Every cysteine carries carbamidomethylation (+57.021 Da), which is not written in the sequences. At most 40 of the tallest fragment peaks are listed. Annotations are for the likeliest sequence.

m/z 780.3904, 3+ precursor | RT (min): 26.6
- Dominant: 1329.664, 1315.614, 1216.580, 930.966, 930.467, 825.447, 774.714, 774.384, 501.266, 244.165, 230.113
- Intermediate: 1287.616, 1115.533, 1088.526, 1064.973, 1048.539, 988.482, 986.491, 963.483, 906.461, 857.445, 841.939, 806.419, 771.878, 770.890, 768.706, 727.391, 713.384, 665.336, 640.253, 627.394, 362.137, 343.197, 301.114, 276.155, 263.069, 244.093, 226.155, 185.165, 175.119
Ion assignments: 226.16 is internal KP; 230.11 is internal TQ; 244.09 is b2; 276.16 is y2; 301.11 is b3; 501.27 is y4; 640.25 is b6-17; 713.38 is y12^2; 774.38 is prec-18^3; 774.71 is prec-17^3; 806.42 is y14^2; 825.45 is y7; 841.94 is y15^2; 906.46 is y16^2; 963.48 is y17^2; 1048.54 is y19^2
Best candidate: QDGLNEAADKTQDKPQVPQEK [0.99]
Chemical formula: C97H159N29O38 | Monoisotopic mass: 2338.1401 Da | Mass error: +4.0 ppm | Bonds covered: 10 of 20 | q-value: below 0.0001

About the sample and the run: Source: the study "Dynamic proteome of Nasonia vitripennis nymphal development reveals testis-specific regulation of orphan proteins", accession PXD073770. The sample was sourced from Nasonia vitripennis. Digestion protease: trypsin. The instrument in this experiment was Q Exactive HF.